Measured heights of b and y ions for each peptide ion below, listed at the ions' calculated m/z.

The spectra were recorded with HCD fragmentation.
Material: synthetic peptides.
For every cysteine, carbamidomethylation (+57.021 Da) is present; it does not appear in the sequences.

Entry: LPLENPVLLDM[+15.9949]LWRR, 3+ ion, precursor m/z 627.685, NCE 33
175.119: 10 (y1)
211.144: 54 (b2)
315.695: 1 (y4++)
324.228: 5 (b3)
331.220: 1 (y2)
389.213: 15 (y5++)
446.727: 1 (y6++)
453.271: 5 (b4)
503.269: 2 (y7++)
517.299: 1 (y3)
559.811: 4 (y8++)
567.314: 5 (b5)
609.345: 4 (y9++)
657.871: 60 (y10++)
664.366: 1 (b6)
714.893: 45 (y11++)
763.435: 3 (b7)
777.419: 9 (y5)
779.414: 100 (y12++)
835.956: 87 (y13++)
853.969: 3 (b14++)
884.482: 38 (y14++)
892.446: 1 (y6)
1005.530: 1 (y7)
1118.614: 1 (y8)

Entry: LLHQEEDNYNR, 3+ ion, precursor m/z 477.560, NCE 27
175.119: 14 (y1)
226.616: 10 (y3++)
227.175: 7 (b2)
246.650: 4 (b4++)
283.638: 7 (y4++)
289.162: 73 (y2)
311.171: 12 (b5++)
364.234: 24 (b3)
375.693: 19 (b6++)
433.206: 18 (b7++)
452.225: 100 (y3)
490.228: 5 (b8++)
492.293: 14 (b4)
566.268: 67 (y4)
602.753: 23 (y9++)
621.336: 36 (b5)
659.295: 16 (y10++)
681.295: 58 (y5)
750.378: 18 (b6)
810.338: 11 (y6)
865.405: 23 (b7)
939.380: 5 (y7)
979.448: 19 (b8)
1067.439: 6 (y8)

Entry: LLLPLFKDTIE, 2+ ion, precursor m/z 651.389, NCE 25
148.060: 12 (y1)
227.175: 100 (b2)
261.145: 3 (y2)
340.259: 27 (b3)
362.192: 1 (y3)
433.237: 1 (y7++)
437.312: 1 (b4)
470.797: 1 (b8++)
477.219: 1 (y4)
481.763: 61 (y8++)
521.321: 3 (b9++)
538.305: 42 (y9++)
550.396: 1 (b5)
577.863: 1 (b10++)
594.847: 1 (y10++)
605.314: 4 (y5)
697.465: 2 (b6)
752.383: 7 (y6)
825.560: 1 (b7)
865.467: 5 (y7)
940.587: 1 (b8)
962.519: 95 (y8)
1041.634: 9 (b9)
1075.603: 12 (y9)
1154.718: 4 (b10)
1188.688: 1 (y10)

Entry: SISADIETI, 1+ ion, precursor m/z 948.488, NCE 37
201.123: 100 (b2)
233.150: 10 (y2)
288.155: 29 (b3)
359.193: 15 (b4)
474.219: 17 (b5)

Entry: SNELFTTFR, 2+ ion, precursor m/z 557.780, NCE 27
175.119: 4 (y1)
202.082: 47 (b2)
262.645: 1 (y4++)
322.187: 5 (y2)
331.125: 52 (b3)
336.179: 1 (y5++)
392.721: 1 (y6++)
423.235: 12 (y3)
444.209: 12 (b4)
457.243: 1 (y7++)
524.283: 46 (y4)
591.277: 2 (b5)
671.351: 100 (y5)
692.325: 1 (b6)
784.435: 41 (y6)
793.373: 1 (b7)
913.478: 28 (y7)
1027.521: 1 (y8)

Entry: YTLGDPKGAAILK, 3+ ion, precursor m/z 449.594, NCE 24
147.113: 4 (y1)
187.144: 2 (y3++)
260.197: 3 (y2)
265.118: 13 (b2)
350.739: 2 (y7++)
373.281: 1 (y3)
378.202: 1 (b3)
399.266: 100 (y8++)
435.224: 1 (b4)
444.318: 1 (y4)
456.779: 1 (y9++)
485.290: 7 (y10++)
515.355: 1 (y5)
541.832: 43 (y11++)
550.251: 9 (b5)
572.377: 11 (y6)
592.356: 27 (y12++)
700.472: 3 (y7)
797.524: 3 (y8)
912.551: 1 (y9)
969.573: 1 (y10)
974.494: 1 (b10)
1087.578: 1 (b11)

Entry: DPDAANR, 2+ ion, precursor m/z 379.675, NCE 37
175.119: 100 (y1)
213.087: 26 (b2)
289.162: 15 (y2)
322.162: 3 (y6++)
328.114: 4 (b3)
360.199: 29 (y3)
431.236: 65 (y4)
546.263: 76 (y5)

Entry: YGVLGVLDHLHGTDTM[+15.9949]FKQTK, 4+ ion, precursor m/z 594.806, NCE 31
147.113: 13 (y1)
221.092: 55 (b2)
248.160: 5 (y2)
320.160: 47 (b3)
376.219: 3 (y3)
433.245: 5 (b4)
450.236: 16 (y7++)
490.266: 3 (b5)
504.314: 6 (y4)
520.593: 5 (y13+++)
558.935: 4 (y14+++)
586.784: 14 (y10++)
596.630: 22 (y15+++)
629.652: 20 (y16+++)
648.660: 100 (y17+++)
651.382: 5 (y5)
655.314: 9 (y11++)
686.354: 64 (y18+++)
711.856: 4 (y12++)
719.377: 6 (y19+++)
738.384: 12 (y20+++)
780.385: 13 (y13++)
798.418: 3 (y6)
837.899: 13 (y14++)
894.441: 19 (y15++)
899.466: 3 (y7)
943.975: 4 (y16++)
972.486: 16 (y17++)
1029.028: 5 (y18++)
1172.562: 3 (y10)

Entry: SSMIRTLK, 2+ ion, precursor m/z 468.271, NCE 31
147.113: 41 (y1)
175.071: 32 (b2)
260.197: 5 (y2)
288.152: 1 (b5++)
306.112: 5 (b3)
315.719: 1 (y5++)
338.676: 3 (b6++)
361.245: 6 (y3)
381.239: 36 (y6++)
424.755: 44 (y7++)
517.346: 30 (y4)
575.297: 10 (b5)
630.430: 69 (y5)
676.345: 26 (b6)
761.470: 100 (y6)
789.429: 32 (b7)
848.502: 21 (y7)

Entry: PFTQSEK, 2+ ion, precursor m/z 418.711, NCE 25
147.113: 14 (y1)
245.128: 29 (b2)
276.155: 3 (y2)
346.176: 6 (b3)
363.187: 10 (y3)
474.235: 6 (b4)
491.246: 9 (y4)
561.267: 1 (b5)
592.294: 100 (y5)
690.309: 5 (b6)
739.362: 88 (y6)

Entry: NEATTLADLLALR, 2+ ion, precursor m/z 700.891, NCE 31
175.119: 19 (y1)
244.093: 75 (b2)
288.203: 9 (y2)
315.130: 46 (b3)
359.240: 17 (y3)
416.178: 12 (b4)
472.324: 12 (y4)
585.408: 19 (y5)
700.435: 21 (y6)
771.472: 100 (y7)
884.556: 34 (y8)
985.604: 41 (y9)
1086.652: 51 (y10)
1157.689: 43 (y11)

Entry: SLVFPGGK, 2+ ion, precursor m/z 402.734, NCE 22
147.113: 17 (y1)
201.123: 50 (b2)
300.192: 10 (b3)
302.676: 4 (y6++)
358.208: 40 (y4)
359.218: 6 (y7++)
505.277: 41 (y5)
544.313: 1 (b5)
604.345: 100 (y6)

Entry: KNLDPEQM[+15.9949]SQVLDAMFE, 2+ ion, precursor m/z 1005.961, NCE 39
148.060: 31 (y1)
243.145: 5 (b2)
295.129: 82 (y2)
356.229: 16 (b3)
471.256: 100 (b4)
486.726: 20 (b8++)
530.242: 8 (b9++)
594.272: 12 (b10++)
643.806: 9 (b11++)
697.352: 20 (b6)
825.410: 29 (b7)
972.445: 6 (b8)
1059.478: 9 (b9)
1187.536: 9 (b10)
1286.604: 5 (b11)

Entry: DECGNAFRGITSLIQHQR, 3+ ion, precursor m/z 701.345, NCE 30
175.119: 13 (y1)
245.077: 39 (b2)
303.178: 13 (y2)
341.193: 5 (y5++)
397.735: 6 (y6++)
405.107: 13 (b3)
440.236: 25 (y3)
441.251: 10 (y7++)
491.775: 7 (y8++)
568.295: 47 (y4)
681.379: 48 (y5)
728.413: 22 (y12++)
763.931: 18 (y13++)
794.463: 13 (y6)
820.953: 24 (y14++)
849.463: 96 (y15++)
881.495: 18 (y7)
929.479: 100 (y16++)
982.543: 23 (y8)
1007.400: 8 (b9)
1120.484: 8 (b10)